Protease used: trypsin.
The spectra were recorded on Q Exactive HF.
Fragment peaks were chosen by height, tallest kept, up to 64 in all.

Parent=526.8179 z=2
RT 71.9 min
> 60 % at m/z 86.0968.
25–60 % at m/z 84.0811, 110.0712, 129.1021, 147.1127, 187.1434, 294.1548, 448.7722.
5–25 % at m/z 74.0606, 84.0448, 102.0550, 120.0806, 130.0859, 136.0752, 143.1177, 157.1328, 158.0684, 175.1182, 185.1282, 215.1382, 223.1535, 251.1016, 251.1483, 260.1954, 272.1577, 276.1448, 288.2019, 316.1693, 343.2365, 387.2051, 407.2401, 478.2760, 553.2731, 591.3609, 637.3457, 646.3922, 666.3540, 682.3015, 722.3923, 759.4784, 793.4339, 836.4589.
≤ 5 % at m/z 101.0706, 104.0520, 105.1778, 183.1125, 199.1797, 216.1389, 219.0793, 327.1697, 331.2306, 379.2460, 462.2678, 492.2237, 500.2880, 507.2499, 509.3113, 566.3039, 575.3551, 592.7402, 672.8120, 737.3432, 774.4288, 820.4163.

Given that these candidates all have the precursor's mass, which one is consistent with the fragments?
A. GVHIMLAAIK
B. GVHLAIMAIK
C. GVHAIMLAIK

Option: B; peptide: GVHLAIMAIK. Matching b and y ions: 10 for A, 14 for B and 10 for C.

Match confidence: 99%
What each peak is:
86.0968 → L/I immonium
129.1021 → a2
84.0811 → K-NH3 immonium
110.0712 → H immonium
448.7722 → y8^2
147.1127 → y1
294.1548 → b3
130.0859 → y1-NH3
646.3922 → y6
759.4784 → y7
276.1448 → b3-H2O
793.4339 → b8
387.2051 → int AIMA
260.1954 → y2
157.1328 → int LA-CO
591.3609 → b6
251.1483 → int HL
223.1535 → int HL-CO
478.2760 → b5
407.2401 → b4
722.3923 → b7
185.1282 → int LA
316.1693 → int AIM
331.2306 → y3
575.3551 → y5
379.2460 → a4
104.0520 → M immonium
462.2678 → y4
Likely co-fragmented peptide: TLGLIYSQR (2+, m/z 525.80): y1 175.1182, b2 215.1382, b3 272.1577, y4 553.2731, y5 666.3540, y7 836.4589